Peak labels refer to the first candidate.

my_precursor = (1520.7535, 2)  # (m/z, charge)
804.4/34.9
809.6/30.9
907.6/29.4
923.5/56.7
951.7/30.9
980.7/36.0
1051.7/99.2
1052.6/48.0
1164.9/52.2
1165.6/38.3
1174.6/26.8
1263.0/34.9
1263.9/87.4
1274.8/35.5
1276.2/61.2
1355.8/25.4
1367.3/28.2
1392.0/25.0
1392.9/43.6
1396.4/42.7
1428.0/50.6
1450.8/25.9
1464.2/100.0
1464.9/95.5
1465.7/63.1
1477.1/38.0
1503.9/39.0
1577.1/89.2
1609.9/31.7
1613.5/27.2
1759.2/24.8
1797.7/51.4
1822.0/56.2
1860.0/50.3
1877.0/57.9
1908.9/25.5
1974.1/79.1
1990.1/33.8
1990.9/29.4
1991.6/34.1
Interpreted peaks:
923.5,y8
980.7,y9 +G
1051.7,y10 +A
1164.9,y11 +I
1263.9,y12 +V
1392.9,y13 +E
1577.1,y15 +IA
804.4,b8
1877.0,b18
1990.1,b19 +I
1464.2,y14 or y28++
1052.6,y10 iso1
1990.9,b19 iso1
Shortlist:
1. NAQNGMSTSLSEEDIAEVIAGWTGIPLTK(+8) (90%)
Modifications: a heavy SILAC label on K29 | Precursor mass error: -0.8 ppm | Share of listed intensity explained: 41% | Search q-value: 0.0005 | From protein: ATP-dependent Clp protease ATP-binding subunit ClpC (clpC, Q99W78) | Location: 462-490 | Taxon: Staphylococcus aureus | Measured neutral mass: 3039.492 Da | Residues the ladder does not order: N1-T8, S9-D14, I15-A16, W22-K29

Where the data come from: The sample derives from Staphylococcus aureus subsp. aureus str. Newman. Conditions of this sample: strain: Newman; material: cells; medium: chemically defined medium without methionine; treatment: methionine addition after methionine deprivation; dose: 10 mM methionine. Digest: trypsin. Fragment tolerance: 0.5 m/z.